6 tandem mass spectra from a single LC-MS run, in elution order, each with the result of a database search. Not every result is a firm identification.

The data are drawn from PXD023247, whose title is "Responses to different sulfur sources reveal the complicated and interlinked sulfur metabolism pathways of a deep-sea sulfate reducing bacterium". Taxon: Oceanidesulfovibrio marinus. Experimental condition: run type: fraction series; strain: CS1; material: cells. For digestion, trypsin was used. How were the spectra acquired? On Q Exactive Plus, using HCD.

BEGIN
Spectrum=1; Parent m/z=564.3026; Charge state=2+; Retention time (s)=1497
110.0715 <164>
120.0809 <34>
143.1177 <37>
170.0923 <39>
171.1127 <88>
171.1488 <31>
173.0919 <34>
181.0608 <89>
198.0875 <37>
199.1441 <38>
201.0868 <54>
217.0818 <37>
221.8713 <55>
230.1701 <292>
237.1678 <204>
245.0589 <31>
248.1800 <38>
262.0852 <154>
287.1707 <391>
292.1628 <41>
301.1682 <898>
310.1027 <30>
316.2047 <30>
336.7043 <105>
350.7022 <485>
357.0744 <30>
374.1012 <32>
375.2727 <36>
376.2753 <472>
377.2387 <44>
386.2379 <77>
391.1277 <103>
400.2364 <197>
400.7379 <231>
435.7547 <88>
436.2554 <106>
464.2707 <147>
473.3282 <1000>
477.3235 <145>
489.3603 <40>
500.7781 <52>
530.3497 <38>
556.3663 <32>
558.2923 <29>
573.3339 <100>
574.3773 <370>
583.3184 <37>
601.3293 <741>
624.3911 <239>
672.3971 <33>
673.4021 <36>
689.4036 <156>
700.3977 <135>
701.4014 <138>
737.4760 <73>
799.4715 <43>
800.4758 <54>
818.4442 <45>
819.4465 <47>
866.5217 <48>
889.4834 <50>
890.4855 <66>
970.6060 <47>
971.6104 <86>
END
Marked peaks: 376.2753: y1; 230.1701: intact tag; 624.3911: y3; 262.0852: b2; 477.3235: y2; 391.1277: b3; 737.4760: y4; 866.5217: y5; 198.0875: b2-64; 120.0809: Imm-F; 374.1012: b3-17; 245.0589: b2-17
Assignment: NM[+15.9949]ELFTK[+229.1629] [leaning]
Neutral mass: 1126.591 Da

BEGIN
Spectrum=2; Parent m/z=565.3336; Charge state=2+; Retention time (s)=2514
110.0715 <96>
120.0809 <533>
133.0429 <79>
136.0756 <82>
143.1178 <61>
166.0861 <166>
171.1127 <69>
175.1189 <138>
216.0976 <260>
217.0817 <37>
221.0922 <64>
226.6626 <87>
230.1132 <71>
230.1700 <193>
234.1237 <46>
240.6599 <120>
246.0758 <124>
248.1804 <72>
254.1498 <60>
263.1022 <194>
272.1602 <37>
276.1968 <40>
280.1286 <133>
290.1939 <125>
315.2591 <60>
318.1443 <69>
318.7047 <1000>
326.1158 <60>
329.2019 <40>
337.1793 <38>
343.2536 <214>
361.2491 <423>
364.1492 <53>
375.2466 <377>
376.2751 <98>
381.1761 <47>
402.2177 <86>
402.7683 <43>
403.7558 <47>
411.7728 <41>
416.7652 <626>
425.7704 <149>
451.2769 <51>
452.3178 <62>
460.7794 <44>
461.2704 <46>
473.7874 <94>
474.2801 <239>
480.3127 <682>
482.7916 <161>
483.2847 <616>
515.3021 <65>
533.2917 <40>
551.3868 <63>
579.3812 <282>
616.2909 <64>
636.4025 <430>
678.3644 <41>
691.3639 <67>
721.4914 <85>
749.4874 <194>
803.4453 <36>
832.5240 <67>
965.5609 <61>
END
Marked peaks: 318.7047: b4^2; 480.3127: b2; 416.7652: b6-18^2; 120.0809: Imm-F; 636.4025: b4; 375.2466: b5^2; 579.3812: b3; 216.0976: int(TN); 474.2801: b7-17^2; 343.2536: b1; 749.4874: b5; 263.1022: y2-17; 230.1700: intact tag; 166.0861: y1; 482.7916: b7^2; 425.7704: b6^2; 280.1286: y2; 110.0715: Imm-H; 473.7874: b7-18^2; 721.4914: a5; 171.1127: int(GL); 832.5240: b6-18; 551.3868: a3; 452.3178: a2; 143.1178: int(GL-28); 315.2591: a1; 254.1498: int(GLT-18); 364.1492: y3-17; 381.1761: y3; 272.1602: int(GLT)
Assignment: [+229.1629]-IHVGLTNF [confident]
Molecular formula: C50[13C]4H85N12[15N]O13
Matched intensity: 68%
Cleavages seen: 7 of 7
Neutral mass: 1128.653 Da

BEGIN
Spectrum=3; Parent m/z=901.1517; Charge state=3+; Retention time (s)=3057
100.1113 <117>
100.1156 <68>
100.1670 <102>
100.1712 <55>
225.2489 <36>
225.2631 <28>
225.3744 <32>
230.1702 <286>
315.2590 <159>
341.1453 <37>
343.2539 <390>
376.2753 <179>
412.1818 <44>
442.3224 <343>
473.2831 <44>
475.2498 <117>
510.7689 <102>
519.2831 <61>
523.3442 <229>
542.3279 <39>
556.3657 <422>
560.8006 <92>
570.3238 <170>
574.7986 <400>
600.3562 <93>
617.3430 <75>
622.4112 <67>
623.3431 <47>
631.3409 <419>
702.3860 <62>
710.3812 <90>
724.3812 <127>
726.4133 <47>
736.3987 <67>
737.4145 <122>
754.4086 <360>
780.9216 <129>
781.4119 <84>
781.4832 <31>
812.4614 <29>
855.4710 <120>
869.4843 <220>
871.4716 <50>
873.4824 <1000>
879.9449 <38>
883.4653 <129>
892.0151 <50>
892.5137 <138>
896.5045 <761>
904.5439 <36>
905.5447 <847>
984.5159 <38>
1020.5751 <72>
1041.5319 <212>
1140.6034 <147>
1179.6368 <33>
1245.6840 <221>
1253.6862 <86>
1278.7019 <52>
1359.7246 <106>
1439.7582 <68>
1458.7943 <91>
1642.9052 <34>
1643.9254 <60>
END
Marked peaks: 631.3409: b10^2; 574.7986: b9^2; 343.2539: b1; 230.1702: intact tag; 869.4843: y8; 1041.5319: y10; 315.2590: a1; 1140.6034: y11; 780.9216: b12^2; 724.3812: b11^2; 737.4145: b5; 475.2498: b7^2; 510.7689: b8^2; 600.3562: b4; 1253.6862: y12; 1439.7582: y13; 473.2831: y4; 412.1818: int(PDAQ); 984.5159: y9; 812.4614: y7
Assignment: [+229.1629]-IAADHPDAQLWLVGDGPLEANLR with an M+1 precursor [confident]
Molecular formula: C118[13C]4H191N32[15N]O36
Matched intensity: 32%
Cleavages seen: 14 of 22
Neutral mass: 2700.433 Da (M+1 peak)

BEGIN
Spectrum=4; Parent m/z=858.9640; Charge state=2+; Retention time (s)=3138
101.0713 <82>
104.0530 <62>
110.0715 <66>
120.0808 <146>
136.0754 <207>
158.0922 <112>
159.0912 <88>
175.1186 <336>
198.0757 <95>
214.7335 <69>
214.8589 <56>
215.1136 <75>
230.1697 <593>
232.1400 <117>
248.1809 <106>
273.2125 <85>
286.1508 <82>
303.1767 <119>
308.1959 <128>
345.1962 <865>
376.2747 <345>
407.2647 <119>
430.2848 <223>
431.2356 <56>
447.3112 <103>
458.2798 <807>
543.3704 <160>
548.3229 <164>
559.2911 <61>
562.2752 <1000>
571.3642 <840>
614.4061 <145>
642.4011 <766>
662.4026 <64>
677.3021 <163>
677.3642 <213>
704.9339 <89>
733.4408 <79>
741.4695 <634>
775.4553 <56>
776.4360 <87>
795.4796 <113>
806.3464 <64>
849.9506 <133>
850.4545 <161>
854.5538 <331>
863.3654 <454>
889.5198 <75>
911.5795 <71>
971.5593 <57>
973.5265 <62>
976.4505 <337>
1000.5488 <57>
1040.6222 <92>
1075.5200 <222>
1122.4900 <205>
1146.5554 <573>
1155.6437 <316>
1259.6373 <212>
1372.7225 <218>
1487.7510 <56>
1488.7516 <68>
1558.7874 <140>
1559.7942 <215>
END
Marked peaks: 562.2752: y5; 345.1962: b1; 571.3642: b3; 458.2798: b2; 642.4011: b4; 741.4695: b5; 230.1697: intact tag; 1146.5554: y11; 863.3654: y8; 976.4505: y9; 175.1186: y1; 854.5538: b6; 1155.6437: b9; 430.2848: a2; 1075.5200: y10; 1372.7225: y13; 1259.6373: y12; 677.3021: y6; 850.4545: prec-17^2; 543.3704: a3; 614.4061: a4; 849.9506: prec-18^2; 303.1767: y3; 232.1400: y2; 158.0922: y1-17; 1040.6222: b8; 101.0713: Imm-Q; 286.1508: y3-17; 215.1136: y2-17; 911.5795: b7; 806.3464: y7; 104.0530: Imm-M; 431.2356: y4
Assignment: [+229.1629]-DLIAVLGEN[+0.9840]MQAGR [confident]
Molecular formula: C70[13C]4H126N19[15N]O24S
Matched intensity: 75%
Cleavages seen: 13 of 13
Neutral mass: 1715.913 Da

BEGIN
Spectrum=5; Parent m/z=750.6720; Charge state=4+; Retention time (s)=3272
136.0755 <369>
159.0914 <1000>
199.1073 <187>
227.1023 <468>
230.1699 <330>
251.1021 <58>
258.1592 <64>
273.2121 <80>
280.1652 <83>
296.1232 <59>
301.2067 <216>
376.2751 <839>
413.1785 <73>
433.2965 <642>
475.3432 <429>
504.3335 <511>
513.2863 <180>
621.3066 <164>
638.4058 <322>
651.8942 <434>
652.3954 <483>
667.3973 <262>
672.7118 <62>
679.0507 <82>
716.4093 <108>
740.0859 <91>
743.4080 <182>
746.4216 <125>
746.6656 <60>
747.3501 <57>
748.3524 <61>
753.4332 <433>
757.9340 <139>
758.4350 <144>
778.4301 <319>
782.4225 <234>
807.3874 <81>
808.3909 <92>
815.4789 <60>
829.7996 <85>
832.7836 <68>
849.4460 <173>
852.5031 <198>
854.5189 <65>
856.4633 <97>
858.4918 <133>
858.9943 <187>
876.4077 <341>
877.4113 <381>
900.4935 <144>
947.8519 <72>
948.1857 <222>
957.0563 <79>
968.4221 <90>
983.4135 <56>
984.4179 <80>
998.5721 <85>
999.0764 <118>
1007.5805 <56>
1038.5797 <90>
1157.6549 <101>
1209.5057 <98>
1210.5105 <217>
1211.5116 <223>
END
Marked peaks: 376.2751: y1; 433.2965: y2; 504.3335: y3; 652.3954: b8^2 isotope; 651.8942: b8^2; 136.0755: Imm-Y; 230.1699: intact tag; 667.3973: y4; 301.2067: b1; 743.4080: y12^2; 513.2863: b3; 849.4460: y14^2; 758.4350: b10^2 isotope; 900.4935: y21^3; 757.9340: b10^2; 746.4216: prec-17^4; 829.7996: y19^3; 273.2121: a1; 746.6656: prec-17^4 isotope
Assignment: [+229.1629]-APDFTALK[+229.1629]PDLSPVTLADYAGK[+229.1629] with a sodium ion in place of a proton (+21.982 Da) (unlocalised) [tentative]
Neutral mass: 2998.659 Da

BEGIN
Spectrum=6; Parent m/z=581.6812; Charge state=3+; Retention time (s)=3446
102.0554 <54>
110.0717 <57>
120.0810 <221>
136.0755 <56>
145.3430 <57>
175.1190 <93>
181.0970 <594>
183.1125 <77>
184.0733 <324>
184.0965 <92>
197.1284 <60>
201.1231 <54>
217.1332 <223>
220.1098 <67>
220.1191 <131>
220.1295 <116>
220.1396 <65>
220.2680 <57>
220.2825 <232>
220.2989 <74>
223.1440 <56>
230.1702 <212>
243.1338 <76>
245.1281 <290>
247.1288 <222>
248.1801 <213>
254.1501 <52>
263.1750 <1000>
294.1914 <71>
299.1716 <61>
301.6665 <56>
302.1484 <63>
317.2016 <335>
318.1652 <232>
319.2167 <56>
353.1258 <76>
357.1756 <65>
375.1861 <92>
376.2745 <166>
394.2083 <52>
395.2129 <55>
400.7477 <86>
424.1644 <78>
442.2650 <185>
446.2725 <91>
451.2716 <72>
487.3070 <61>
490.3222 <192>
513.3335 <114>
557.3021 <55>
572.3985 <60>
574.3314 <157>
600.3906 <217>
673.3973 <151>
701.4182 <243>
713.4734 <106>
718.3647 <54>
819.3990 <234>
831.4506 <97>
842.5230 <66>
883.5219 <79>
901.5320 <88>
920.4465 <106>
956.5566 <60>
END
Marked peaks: 317.2016: b1; 600.3906: b4; 230.1702: intact tag; 574.3314: y5; 673.3973: y6; 713.4734: b5; 175.1190: y1; 446.2725: y4; 842.5230: b6; 487.3070: b3; 572.3985: a4; 956.5566: b7; 557.3021: y5-17; 102.0554: Imm-E
Assignment: [+229.1629]-SLGILENLVQGLTR with an M+1 precursor [tentative]; or [+229.1629]-SLGILEN[+0.9840]LVQGLTR [doubtful]
Neutral mass: 1742.022 Da (M+1 peak)